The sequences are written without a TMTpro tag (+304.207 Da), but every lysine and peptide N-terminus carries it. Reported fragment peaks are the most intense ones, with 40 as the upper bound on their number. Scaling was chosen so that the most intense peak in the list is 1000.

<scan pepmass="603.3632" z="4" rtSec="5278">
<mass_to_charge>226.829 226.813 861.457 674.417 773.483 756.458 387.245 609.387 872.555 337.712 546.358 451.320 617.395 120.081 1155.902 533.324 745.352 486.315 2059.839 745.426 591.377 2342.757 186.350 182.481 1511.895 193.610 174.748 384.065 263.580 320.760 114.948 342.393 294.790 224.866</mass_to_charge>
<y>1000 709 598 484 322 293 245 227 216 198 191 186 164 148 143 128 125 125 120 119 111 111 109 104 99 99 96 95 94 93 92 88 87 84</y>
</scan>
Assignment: LGAAGVVVAGSGVQAIFGTK - fairly confident
Molecular formula: C97[13C]14H186N24[15N]4O30
Calculated mass: 2409.4241 Da
Mass error: -0.2 ppm
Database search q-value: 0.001
Neutral mass: 2409.424 Da
Order taken from the database: L1-A3, V8-I16, G18-T19
Explained peaks:
451.320 → y1+
609.387 → y3+
756.458 → y4+
546.358 → b3+
617.395 → b4+
674.417 → b5+
773.483 → b6+
872.555 → b7+
591.377 → y3-H2O+
120.081 → imm. F

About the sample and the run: The peptides come from proteins digested with trypsin. The peptides were measured on Orbitrap Fusion Lumos.